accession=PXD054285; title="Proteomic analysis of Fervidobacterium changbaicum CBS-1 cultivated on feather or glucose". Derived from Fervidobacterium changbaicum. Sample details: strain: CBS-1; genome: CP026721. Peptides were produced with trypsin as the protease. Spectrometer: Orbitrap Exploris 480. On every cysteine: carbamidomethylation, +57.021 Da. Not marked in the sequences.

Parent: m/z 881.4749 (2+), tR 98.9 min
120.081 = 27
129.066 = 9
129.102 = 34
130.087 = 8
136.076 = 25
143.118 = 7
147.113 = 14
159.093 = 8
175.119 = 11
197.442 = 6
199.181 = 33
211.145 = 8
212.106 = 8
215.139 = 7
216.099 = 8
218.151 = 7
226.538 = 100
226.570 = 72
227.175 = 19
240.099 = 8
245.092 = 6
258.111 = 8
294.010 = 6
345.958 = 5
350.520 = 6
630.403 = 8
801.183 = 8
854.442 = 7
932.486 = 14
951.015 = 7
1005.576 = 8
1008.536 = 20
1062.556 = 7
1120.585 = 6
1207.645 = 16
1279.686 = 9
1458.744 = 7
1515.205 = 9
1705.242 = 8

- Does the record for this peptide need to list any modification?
  No, none to report.

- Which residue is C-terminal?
  Lysine [K].

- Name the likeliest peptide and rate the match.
  #1 LIEQASDFDIWLLAK (0.99)

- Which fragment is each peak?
  Imm-F 120.081 | y1-18 129.102 | y1-17 130.087 | y1 147.113 | Imm-W 159.093 | a2 199.181 | y2 218.151 | b2 227.175 | y5 630.403 | y8 1005.576 | y9 1120.585 | y10 1207.645

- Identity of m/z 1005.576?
  That's y8 at m/z 1005.576, in other words the last 8 residues (FDIWLLAK), charge 1+.

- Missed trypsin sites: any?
  No missed sites.